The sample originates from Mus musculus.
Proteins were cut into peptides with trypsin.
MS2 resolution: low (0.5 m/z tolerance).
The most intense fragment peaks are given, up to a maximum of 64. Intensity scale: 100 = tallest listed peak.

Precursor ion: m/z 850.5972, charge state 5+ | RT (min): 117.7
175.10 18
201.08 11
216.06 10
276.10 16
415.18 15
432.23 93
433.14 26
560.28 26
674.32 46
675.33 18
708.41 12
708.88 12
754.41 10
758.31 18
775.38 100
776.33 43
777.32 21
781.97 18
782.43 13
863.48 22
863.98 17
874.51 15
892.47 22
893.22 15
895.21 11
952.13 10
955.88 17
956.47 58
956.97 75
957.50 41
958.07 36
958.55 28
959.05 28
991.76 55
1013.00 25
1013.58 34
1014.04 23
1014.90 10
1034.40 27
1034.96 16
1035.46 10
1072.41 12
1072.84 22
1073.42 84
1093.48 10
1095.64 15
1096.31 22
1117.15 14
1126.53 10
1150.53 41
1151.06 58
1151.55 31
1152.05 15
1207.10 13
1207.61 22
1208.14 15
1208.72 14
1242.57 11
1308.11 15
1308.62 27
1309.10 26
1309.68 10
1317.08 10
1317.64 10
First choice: YRHTYLLRPSQFYGELC(cam)DLSDKEVEDC(cam)VTNQPC(cam)R
Probability: 99%
Chemical formula: C182H278N52O60S3; Monoisotopic mass: 4247.9463 Da; Intensity explained: 43%; Species: Mus musculus; Measured neutral mass: 4247.950 Da; Residues whose order the peaks leave open: Y1-Q11, G14-E15, C17-D18, S20-D21, K22-D26, P32-C33
Fragment matches: {"y1": 175.10, "y3-NH3": 415.18, "y3": 432.23, "y3 iso1": 433.14, "y4": 560.28, "y5": 674.32, "y5 iso1": 675.33, "b11++": 708.41, "y6-NH3": 758.31, "y6": 775.38, "y6 iso1": 776.33, "b12++": 781.97, "b13++": 863.48, "y7": 874.51, "b15++": 956.97, "b16++": 1013.00, "y8": 1034.40, "b26+++": 1072.84, "b18++": 1150.53, "b19++": 1207.10, "b21++": 1308.62}